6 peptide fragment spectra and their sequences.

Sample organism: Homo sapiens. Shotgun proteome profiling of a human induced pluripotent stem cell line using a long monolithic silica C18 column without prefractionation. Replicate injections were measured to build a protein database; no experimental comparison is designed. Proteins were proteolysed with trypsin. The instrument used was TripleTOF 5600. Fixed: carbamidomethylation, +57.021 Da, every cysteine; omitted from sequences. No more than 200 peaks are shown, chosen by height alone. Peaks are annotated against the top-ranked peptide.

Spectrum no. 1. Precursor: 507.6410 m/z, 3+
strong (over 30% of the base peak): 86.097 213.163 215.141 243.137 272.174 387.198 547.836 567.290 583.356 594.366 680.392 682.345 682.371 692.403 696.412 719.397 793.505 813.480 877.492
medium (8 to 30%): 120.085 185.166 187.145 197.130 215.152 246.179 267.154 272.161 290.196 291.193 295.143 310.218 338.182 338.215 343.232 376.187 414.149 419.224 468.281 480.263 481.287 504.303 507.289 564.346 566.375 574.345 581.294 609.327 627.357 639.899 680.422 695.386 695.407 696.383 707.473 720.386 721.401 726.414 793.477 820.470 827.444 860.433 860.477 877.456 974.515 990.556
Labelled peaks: 86.097 = imm(L/I), 215.141 = a(2), 243.137 = b(2), 246.179 = y(2), 338.215 = b(3)-18, 343.232 = y(3), 547.836 = y(10)^2, 574.345 = y(11)-18^2, 583.356 = y(11)^2, 639.899 = y(12)^2, 680.422 = y(6), 793.505 = y(7)
Sequence: ELLASTILTHVPVK - confident, 99%

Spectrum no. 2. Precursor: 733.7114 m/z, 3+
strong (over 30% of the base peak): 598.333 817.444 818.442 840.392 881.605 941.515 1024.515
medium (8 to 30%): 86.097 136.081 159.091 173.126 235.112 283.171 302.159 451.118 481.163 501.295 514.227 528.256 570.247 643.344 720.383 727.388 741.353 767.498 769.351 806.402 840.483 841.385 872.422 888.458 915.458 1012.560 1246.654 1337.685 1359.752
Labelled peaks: 86.097 = imm(L/I), 598.333 = y(4), 727.388 = y(5), 769.351 = b(8), 840.392 = b(9), 840.483 = y(6), 941.515 = y(7), 1012.560 = y(8), 1024.515 = b(11), 1246.654 = y(10), 1359.752 = y(11)
Sequence: GTSTHDGIAIAYATLEYFIR - fairly confident, 90%

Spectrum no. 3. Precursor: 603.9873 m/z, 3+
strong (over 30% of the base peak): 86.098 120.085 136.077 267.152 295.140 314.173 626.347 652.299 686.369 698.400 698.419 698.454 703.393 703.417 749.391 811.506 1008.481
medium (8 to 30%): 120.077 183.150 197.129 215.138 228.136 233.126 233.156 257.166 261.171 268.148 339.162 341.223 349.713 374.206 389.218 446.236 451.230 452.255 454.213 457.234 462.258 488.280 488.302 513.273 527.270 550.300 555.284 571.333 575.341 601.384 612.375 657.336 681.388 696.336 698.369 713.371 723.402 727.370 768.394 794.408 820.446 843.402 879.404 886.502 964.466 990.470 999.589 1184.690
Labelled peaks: 86.098 = imm(L/I), 267.152 = a(2), 295.140 = b(2), 452.255 = y(8)^2, 462.258 = y(4), 575.341 = y(5), 652.299 = b(5), 686.369 = y(6)-17, 703.393 = y(6), 749.391 = y(14)-18^2, 886.502 = y(8)-17, 990.470 = b(9)-18, 1008.481 = b(9)
Sequence: FFLEDPTGTVQLDLSK - fairly confident, 90%

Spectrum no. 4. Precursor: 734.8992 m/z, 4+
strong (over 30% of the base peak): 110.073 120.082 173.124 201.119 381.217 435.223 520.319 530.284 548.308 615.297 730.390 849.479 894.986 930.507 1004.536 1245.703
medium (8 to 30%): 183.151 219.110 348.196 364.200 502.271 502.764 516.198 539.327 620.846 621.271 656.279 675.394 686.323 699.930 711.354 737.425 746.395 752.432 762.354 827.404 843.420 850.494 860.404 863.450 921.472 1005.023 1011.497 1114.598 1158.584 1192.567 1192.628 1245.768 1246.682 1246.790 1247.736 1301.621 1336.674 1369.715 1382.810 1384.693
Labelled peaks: 110.073 = imm(H), 120.082 = imm(F), 201.119 = b(2), 435.223 = b(4), 548.308 = b(5), 730.390 = precursor-18^4, 746.395 = b(7), 752.432 = y(6), 849.479 = y(7), 894.986 = y(15)^2, 921.472 = y(16)-18^2, 930.507 = y(16)^2, 1245.703 = y(11)
Sequence: TVYALPTIAFAFVCHPSVLPIYSELK - fairly confident, 90%

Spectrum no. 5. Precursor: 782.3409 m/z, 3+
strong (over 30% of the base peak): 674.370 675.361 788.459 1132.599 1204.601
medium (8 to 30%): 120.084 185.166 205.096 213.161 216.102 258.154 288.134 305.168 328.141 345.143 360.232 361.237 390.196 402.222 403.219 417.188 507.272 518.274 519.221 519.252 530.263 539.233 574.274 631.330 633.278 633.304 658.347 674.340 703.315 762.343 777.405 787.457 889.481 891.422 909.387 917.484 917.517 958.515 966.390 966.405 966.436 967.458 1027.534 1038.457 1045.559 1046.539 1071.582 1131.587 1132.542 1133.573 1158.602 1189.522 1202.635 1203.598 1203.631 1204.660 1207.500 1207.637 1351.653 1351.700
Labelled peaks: 120.084 = imm(F), 288.134 = b(2), 390.196 = y(3), 519.221 = y(9)^2, 633.278 = y(5), 703.315 = b(6)-18, 909.387 = y(7), 966.405 = y(8), 1207.500 = b(10)
Sequence: WTGTQFGQWDTAGFENEDQK - fairly confident, 90%

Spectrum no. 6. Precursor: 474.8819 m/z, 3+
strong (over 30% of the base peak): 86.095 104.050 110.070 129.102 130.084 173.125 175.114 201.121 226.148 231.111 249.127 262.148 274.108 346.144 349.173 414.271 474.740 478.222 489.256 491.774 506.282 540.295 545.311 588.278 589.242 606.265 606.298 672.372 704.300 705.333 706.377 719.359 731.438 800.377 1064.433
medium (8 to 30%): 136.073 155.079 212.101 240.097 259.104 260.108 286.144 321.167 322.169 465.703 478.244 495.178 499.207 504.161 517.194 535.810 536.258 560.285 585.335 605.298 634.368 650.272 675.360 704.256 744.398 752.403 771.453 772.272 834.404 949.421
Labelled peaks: 86.095 = imm(L/I), 173.125 = a(2), 175.114 = y(1), 201.121 = b(2), 262.148 = y(2), 349.173 = y(3), 478.222 = y(4), 588.278 = y(5)-18, 589.242 = b(6), 704.256 = b(7), 719.359 = y(6), 949.421 = y(8), 1064.433 = y(9)
Sequence: SISADDDLQESSR - confident, 99%